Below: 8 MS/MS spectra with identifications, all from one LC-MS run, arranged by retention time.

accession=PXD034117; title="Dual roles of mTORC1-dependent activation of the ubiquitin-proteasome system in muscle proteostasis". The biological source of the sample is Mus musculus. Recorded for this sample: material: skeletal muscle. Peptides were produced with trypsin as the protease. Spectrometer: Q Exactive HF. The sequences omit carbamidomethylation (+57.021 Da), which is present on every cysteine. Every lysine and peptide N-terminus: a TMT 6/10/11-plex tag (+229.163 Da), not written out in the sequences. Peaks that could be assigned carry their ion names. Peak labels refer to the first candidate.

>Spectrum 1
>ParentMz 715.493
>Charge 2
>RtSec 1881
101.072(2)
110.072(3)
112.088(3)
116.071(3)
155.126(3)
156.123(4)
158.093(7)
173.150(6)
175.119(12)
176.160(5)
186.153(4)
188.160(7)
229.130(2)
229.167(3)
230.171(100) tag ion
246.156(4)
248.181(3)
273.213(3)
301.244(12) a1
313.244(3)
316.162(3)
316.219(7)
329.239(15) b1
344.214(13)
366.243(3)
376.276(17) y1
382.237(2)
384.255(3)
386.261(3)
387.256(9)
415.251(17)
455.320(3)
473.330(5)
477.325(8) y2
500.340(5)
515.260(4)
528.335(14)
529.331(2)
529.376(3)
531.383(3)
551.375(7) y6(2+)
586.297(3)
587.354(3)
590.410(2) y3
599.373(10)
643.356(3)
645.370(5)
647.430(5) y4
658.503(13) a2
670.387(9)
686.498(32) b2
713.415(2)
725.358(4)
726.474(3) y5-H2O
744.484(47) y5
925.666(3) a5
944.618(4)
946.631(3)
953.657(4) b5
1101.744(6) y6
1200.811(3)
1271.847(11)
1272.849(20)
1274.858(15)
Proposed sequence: VKPGLTK (99%)
Chemical formula: C58[13C]12H123N12[15N]3O15
Source protein: Protein cordon-bleu (Cobl, Q5NBX1)
Taxon: Mus musculus
Observed mass: 1428.971 Da

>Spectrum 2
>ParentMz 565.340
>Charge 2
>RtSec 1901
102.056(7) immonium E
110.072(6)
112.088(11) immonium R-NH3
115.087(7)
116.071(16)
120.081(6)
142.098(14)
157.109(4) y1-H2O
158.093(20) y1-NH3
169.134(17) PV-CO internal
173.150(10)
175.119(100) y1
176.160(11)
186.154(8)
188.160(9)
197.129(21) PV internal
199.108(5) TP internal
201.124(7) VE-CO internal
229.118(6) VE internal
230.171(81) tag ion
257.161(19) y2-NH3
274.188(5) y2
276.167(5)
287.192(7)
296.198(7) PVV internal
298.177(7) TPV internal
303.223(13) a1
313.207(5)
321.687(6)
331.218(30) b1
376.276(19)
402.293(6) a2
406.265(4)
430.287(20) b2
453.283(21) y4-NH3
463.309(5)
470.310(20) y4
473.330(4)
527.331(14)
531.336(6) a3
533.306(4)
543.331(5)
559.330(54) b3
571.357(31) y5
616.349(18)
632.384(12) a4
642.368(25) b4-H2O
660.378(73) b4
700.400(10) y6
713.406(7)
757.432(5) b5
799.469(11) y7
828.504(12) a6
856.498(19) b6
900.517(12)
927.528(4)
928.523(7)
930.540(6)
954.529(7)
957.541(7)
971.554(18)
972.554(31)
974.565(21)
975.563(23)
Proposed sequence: TVETPVVR (90%)
Chemical formula: C47[13C]4H89N12[15N]O15
Source protein: Damage-control phosphatase ARMT1 (Armt1, A6H630)
Taxon: Mus musculus
Observed mass: 1128.665 Da

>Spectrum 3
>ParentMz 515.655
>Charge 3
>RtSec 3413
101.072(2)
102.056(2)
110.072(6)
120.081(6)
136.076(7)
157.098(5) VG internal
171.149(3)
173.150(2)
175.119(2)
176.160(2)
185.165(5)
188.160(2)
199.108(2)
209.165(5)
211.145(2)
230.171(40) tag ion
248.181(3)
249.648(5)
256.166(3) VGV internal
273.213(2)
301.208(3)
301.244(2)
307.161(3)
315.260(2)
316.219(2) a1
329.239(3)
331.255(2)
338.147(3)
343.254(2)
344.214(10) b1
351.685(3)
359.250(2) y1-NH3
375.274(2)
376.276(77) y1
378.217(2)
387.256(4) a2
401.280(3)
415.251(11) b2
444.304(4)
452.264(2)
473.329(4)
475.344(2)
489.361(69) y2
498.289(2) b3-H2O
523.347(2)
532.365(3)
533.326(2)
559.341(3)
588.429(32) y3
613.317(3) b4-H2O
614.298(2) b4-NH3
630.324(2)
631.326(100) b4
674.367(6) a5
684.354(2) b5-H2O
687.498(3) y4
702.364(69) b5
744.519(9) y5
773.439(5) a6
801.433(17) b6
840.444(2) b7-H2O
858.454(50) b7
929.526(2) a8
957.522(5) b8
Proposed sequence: NATDAVGVVLK (99%)
Chemical formula: C63[13C]8H123N15[15N]2O20
Source protein: Small ribosomal subunit protein mS29 (Dap3, Q9ER88)
Taxon: Mus musculus
Observed mass: 1543.943 Da

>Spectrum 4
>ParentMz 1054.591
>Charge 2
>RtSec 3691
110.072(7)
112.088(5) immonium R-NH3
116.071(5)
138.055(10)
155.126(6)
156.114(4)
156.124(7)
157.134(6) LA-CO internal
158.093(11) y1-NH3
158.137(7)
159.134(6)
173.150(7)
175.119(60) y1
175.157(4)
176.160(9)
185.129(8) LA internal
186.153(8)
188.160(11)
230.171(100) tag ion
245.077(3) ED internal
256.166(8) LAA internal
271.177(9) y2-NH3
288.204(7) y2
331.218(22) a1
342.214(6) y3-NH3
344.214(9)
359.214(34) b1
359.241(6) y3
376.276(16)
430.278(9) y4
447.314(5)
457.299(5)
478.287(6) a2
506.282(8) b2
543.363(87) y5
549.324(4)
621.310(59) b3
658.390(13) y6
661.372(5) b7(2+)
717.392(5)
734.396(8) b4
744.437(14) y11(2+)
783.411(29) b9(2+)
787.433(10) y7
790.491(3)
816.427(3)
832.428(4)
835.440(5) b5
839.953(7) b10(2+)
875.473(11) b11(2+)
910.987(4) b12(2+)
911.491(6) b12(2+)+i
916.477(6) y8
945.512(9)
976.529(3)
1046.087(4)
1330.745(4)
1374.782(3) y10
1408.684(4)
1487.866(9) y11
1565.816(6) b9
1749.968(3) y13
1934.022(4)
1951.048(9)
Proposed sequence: EFDLTKEEDLAALR (99%)
Chemical formula: C88[13C]8H156N20[15N]2O30
Observed mass: 2107.167 Da

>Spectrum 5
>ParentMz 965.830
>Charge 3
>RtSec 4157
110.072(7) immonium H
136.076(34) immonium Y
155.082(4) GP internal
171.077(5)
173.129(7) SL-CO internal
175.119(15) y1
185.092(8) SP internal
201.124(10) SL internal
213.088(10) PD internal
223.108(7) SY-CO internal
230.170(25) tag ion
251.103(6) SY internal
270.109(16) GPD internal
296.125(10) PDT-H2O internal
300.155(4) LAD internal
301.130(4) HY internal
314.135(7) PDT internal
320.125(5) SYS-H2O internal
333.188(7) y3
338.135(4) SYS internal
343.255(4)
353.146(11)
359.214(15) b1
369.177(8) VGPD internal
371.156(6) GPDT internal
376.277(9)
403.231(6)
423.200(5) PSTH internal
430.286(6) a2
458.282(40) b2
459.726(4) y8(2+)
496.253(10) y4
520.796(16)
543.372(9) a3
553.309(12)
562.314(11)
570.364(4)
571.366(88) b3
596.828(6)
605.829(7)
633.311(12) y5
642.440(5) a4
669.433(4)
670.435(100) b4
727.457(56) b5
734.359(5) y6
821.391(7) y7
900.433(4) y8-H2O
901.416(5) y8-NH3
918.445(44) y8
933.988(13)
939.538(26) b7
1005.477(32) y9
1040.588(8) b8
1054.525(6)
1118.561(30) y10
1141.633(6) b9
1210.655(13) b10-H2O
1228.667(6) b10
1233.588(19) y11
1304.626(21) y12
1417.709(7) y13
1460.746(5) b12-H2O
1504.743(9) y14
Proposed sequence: EVIVGPDTTSYSLADLSPSTHYSAR (99%)
Chemical formula: C124[13C]4H200N31[15N]O44
Source protein: Tenascin (Tnc, Q80YX1)
Taxon: Mus musculus
Observed mass: 2894.468 Da

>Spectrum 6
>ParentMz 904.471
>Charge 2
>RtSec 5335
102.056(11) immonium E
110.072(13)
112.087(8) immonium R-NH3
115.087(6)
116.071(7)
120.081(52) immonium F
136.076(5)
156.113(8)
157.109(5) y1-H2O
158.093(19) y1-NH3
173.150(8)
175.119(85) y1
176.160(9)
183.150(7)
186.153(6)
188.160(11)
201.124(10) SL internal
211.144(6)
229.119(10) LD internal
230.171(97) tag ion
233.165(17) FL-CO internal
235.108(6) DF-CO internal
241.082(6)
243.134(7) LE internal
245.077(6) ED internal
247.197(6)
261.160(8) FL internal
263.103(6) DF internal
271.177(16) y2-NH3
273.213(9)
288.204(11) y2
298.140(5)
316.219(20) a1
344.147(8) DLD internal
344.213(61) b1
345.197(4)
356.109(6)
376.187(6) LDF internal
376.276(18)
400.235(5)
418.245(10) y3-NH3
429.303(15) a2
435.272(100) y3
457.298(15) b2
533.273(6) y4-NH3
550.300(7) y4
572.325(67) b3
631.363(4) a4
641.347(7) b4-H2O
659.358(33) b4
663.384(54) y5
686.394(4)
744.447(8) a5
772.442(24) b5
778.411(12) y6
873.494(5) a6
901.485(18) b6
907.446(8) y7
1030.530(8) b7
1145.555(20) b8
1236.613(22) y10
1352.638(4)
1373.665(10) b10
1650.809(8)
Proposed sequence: NLDSLEEDLDFLR (99%)
Chemical formula: C76[13C]4H127N18[15N]O28
Source protein: Prefoldin subunit 3 (Vbp1, P61759)
Taxon: Mus musculus
Observed mass: 1806.927 Da

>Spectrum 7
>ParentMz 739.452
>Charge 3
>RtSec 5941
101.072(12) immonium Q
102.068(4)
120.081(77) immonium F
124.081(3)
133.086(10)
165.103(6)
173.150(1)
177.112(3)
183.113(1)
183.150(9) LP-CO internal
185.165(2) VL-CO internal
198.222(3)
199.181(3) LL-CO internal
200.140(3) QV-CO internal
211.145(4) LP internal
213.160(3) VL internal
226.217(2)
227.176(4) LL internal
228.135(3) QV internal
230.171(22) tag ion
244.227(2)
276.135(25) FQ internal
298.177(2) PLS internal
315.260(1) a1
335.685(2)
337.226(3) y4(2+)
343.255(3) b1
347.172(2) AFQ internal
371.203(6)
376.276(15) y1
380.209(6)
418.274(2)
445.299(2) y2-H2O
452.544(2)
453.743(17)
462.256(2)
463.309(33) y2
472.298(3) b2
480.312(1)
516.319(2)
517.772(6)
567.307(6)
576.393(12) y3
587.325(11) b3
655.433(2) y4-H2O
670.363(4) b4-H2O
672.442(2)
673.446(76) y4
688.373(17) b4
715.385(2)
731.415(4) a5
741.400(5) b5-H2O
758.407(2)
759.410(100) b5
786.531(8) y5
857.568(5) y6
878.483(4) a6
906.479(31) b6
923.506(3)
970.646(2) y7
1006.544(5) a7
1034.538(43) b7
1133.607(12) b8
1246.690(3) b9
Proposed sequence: LEDTAFQVLLALPLSK (99%)
Chemical formula: C98[13C]8H176N20[15N]2O28
Source protein: Leucine-rich PPR motif-containing protein, mitochondrial (Lrpprc, Q6PB66)
Taxon: Mus musculus
Observed mass: 2215.334 Da

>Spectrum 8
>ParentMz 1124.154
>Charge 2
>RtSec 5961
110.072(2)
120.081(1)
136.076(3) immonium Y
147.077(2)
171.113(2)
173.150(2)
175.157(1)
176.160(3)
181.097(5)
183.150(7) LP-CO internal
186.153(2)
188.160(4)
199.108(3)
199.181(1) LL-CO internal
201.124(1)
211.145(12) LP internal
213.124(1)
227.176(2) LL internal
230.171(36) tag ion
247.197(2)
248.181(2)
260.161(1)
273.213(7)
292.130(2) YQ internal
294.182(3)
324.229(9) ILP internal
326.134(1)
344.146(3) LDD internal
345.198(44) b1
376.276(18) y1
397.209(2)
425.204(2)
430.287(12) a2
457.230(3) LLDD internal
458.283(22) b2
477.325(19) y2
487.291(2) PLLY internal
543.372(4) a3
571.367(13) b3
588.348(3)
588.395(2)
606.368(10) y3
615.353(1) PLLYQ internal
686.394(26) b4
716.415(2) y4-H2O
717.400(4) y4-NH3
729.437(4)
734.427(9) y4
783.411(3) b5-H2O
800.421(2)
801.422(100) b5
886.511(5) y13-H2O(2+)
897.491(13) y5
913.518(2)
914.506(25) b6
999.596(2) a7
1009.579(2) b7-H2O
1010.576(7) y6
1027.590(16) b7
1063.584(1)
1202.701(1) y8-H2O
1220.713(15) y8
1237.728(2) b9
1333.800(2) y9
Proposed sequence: DLLDDILPLLYQETK (99%)
Chemical formula: C98[13C]8H173N19[15N]2O31
Source protein: Cullin-associated NEDD8-dissociated protein 2 (Cand2, Q6ZQ73)
Taxon: Mus musculus
Observed mass: 2246.293 Da